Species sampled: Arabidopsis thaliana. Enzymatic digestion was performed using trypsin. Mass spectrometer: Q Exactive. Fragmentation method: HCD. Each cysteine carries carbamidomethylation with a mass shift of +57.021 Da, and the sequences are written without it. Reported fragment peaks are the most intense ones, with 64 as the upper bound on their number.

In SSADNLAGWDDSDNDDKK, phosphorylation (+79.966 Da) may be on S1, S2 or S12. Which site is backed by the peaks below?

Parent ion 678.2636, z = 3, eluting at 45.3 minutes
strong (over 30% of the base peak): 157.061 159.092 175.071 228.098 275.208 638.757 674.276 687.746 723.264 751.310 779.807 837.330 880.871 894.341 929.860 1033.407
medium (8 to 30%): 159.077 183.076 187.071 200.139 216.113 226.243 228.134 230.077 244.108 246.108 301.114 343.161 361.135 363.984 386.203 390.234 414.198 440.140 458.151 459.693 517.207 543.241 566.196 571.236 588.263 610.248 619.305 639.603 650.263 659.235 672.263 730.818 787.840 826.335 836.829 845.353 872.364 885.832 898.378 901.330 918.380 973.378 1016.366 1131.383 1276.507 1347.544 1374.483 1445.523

The ion evidence from b2 at 175.071, y12++ at 723.264 and y16++ at 929.860 matches a modified S12 and not a modification on S2. Ion evidence (b2 at 175.071, y12++ at 723.264 and y16++ at 929.860) fits S12, not S1. Position of the modification: S12. Written out: SSADNLAGWDDS(+79.97)DNDDKK.

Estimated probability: 99%
Identified fragments: {"y2": 275.208, "y3": 390.234, "y5": 619.305, "y7": 901.330, "y8": 1016.366, "y9": 1131.383, "y9++": 566.196, "y10++": 659.235, "y11": 1374.483, "y11++": 687.746, "y12": 1445.523, "y12++": 723.264, "y13++": 779.807, "y14++": 836.829, "y15++": 894.341, "y16++": 929.860, "y17++": 973.378, "b2": 175.071, "b3": 246.108, "b4": 361.135, "b6": 588.263, "y8-H3PO4": 918.380, "y8-H3PO4++": 459.693, "y9-H3PO4": 1033.407, "y9-H3PO4++": 517.207, "y10-H3PO4++": 610.248, "y11-H3PO4": 1276.507, "y11-H3PO4++": 638.757, "y12-H3PO4": 1347.544, "y12-H3PO4++": 674.276, "y13-H3PO4++": 730.818, "y14-H3PO4++": 787.840, "y15-H3PO4++": 845.353, "y15-NH3++": 885.832, "y16-H3PO4++": 880.871, "b2-H2O": 157.061, "b3-H2O": 228.098, "b5-NH3": 458.151, "b6-NH3": 571.236, "prec-H2O+++": 672.263, "internal SA": 159.077, "internal AD": 187.071, "internal NL-CO": 200.139, "internal GW-CO": 216.113, "internal NL": 228.134, "internal DN": 230.077, "internal GW": 244.108, "internal ADN": 301.114, "internal DNL": 343.161, "internal ADNL": 414.198, "imm(W)": 159.092, "y14++ isotope": 837.330}